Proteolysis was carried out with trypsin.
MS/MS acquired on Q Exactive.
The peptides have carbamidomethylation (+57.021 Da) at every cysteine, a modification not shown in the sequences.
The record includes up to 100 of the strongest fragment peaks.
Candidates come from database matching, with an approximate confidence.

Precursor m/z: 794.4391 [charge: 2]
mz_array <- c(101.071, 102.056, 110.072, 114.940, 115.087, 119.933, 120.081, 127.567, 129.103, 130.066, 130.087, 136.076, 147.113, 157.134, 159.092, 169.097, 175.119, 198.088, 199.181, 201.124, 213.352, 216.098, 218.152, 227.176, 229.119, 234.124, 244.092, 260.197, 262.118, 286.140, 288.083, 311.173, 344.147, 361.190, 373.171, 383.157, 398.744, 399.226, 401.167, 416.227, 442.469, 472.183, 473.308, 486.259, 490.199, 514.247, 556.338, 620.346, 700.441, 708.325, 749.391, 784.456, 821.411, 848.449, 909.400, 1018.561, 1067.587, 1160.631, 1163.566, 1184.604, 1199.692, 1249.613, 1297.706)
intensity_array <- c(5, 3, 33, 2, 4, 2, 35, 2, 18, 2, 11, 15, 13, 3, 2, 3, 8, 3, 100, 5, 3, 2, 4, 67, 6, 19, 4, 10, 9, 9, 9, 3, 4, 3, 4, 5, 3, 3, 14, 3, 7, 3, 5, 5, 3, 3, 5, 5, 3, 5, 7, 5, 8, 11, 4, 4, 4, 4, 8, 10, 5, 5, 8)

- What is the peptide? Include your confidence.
  ILIDDGLVEM(ox)NVLK
Confidence: 0.99
Other candidates: nothing close

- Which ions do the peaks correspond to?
  - y1, 147.113
- y2, 260.197
- y4, 473.308
- y5, 620.346
- y6, 749.391
- y7, 848.449
- y9, 1018.561
- b2, 227.176
- y1-18, 129.103
- y1-17, 130.087
- y7-64, 784.456
- y12-64, 1297.706
- a2, 199.181
- int(ID-28), 201.124
- int(ID), 229.119
- int(DGL), 286.140
- int(DDG), 288.083
- int(IDD), 344.147
- int(GLVE), 399.226
- int(IDDG), 401.167
- int(VEM(ox)N), 490.199
- Imm-E, 102.056